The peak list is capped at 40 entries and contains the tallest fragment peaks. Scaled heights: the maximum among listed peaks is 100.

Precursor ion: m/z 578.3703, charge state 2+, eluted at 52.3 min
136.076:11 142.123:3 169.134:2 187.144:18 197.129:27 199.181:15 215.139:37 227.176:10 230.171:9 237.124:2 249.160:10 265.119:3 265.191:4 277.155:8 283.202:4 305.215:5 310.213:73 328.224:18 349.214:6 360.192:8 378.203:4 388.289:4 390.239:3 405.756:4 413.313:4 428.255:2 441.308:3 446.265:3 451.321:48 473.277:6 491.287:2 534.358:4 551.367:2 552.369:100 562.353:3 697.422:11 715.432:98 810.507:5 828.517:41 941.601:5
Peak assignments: 552.369 (y2) | 715.432 (y3) | 310.213 (b3-H2O) | 451.321 (y1) | 828.517 (y4) | 215.139 (b2) | 197.129 (b2-H2O) | 187.144 (a2) | 328.224 (b3) | 199.181 (int. IL-CO) | 136.076 (imm. Y) | 697.422 (y3-H2O) | 249.160 (int. LY-CO) | 227.176 (int. IL) | 277.155 (int. LY) | 360.192 (int. LYT-H2O) | 941.601 (y5) | 305.215 (whole tag) | 810.507 (y4-H2O) | 413.313 (a4) | 378.203 (int. LYT) | 405.756 (y4-H2O++) | 534.358 (y2-H2O) | 441.308 (b4) | 265.119 (int. YT) | 390.239 (int. ILY) | 491.287 (int. TILY) | 237.124 (int. YT-CO)
First choice: LTILYTK(+304.21)
Conf.: 0.99
Modified residues: a TMTpro tag on K7
Elemental formula: C49[13C]7H95N9[15N]2O14
Mass error: +2.2 ppm
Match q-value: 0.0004
Source protein: NADH dehydrogenase [ubiquinone] 1 alpha subcomplex subunit 5 (Ndufa5, Q9CPP6)
Position in protein: 24-30
Neutral mass: 1154.726 Da

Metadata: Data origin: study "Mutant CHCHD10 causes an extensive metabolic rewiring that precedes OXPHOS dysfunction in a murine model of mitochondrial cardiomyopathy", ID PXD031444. This sample is of Mus musculus origin. Experimental condition: material: heart. Protease: trypsin. The measurements used Orbitrap Fusion Lumos as the mass spectrometer and HCD for fragmentation.